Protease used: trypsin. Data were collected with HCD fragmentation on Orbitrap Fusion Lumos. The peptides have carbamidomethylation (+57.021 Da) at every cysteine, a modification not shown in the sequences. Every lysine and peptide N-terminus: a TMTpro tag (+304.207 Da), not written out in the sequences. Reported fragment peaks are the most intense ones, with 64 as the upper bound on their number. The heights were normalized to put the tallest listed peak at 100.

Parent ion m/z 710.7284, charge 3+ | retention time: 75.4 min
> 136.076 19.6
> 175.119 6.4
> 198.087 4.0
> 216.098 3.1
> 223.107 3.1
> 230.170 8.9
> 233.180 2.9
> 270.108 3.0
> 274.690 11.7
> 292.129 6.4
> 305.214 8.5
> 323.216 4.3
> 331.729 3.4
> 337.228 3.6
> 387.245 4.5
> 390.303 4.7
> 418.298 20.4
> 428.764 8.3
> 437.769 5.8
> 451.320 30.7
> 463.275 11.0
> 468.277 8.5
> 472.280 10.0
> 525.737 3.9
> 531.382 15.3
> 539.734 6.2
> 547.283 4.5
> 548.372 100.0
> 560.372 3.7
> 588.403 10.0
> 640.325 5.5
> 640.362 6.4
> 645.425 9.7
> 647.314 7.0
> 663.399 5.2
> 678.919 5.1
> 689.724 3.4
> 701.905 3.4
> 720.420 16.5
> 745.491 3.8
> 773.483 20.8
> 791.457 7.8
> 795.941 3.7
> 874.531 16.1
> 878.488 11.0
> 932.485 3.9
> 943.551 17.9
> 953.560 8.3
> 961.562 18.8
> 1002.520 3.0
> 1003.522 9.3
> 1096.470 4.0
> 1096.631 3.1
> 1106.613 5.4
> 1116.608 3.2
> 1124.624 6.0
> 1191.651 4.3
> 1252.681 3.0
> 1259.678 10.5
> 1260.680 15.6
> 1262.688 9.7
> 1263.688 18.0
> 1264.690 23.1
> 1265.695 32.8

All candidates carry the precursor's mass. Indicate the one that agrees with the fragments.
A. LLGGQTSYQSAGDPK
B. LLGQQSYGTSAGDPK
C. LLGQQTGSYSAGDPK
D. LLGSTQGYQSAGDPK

It is A, LLGGQTSYQSAGDPK.

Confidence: 99%
Matched peaks: 451.320 is y1, 548.372 is y2, 274.690 is y2²⁺, 663.399 is y3, 720.420 is y4, 791.457 is y5, 878.488 is y6, 418.298 is b1, 531.382 is b2, 588.403 is b3, 645.425 is b4, 773.483 is b5, 874.531 is b6, 961.562 is b7, 1124.624 is b8, 1252.681 is b9, 943.551 is b7-H2O, 1106.613 is b8-H2O, 390.303 is a1, 745.491 is a5, 1096.631 is a8, 198.087 is int(QS-H2O), 216.098 is int(QS), 270.108 is int(GDP), 292.129 is int(YQ), 136.076 is imm Y, 305.214 is cleaved tag